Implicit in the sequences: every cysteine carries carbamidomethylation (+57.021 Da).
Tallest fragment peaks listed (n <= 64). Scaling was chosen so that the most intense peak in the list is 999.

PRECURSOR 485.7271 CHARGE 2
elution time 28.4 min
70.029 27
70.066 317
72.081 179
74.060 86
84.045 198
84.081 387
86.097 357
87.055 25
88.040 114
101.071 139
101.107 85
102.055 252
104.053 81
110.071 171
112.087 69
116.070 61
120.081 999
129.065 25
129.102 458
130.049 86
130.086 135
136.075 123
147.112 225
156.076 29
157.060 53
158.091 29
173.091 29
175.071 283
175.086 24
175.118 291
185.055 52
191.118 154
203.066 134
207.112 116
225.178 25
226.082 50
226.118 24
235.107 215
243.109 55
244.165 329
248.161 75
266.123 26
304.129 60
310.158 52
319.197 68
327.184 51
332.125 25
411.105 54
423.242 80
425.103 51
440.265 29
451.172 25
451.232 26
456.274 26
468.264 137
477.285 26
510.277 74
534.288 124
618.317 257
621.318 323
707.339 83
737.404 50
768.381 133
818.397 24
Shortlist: {"DSFSSQATK": 0.99}
Mods: none; Elemental formula: C40H63N11O17; Calculated monoisotopic mass: 969.4403 Da; Precursor mass error: -0.7 ppm; Intensity explained: 48%; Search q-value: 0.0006; Protein match: WD repeat-containing protein 91 (Wdr91, Q7TMQ7); Neutral mass: 969.440 Da; Order taken from the database: D1-S2, S5-Q6
Annotation: immonium F 120.081; y1-H2O 129.102; immonium K-NH3 84.081; y6 621.318; a2 175.071; y1 147.112; immonium Q-NH3 84.045; immonium Q 101.071; y1-NH3 130.086; b2 203.066; y7 768.381; y5 534.288; a1 88.040; immonium T 74.060; immonium K 101.107; y2 248.161; y3 319.197; b2-H2O 185.055; b3-H2O 332.125

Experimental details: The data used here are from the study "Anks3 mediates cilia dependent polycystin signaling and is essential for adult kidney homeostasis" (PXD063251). The sample material stems from Mus musculus. Sample details: strain: Pkd1 flox/flox; Pax8rtTA; TetOCre; material: primary kidney cell culture; extract: anti-Anks3 immunoprecipitate, 75 kDa gel band. The protease here was trypsin. Analysis was carried out on Q Exactive Plus.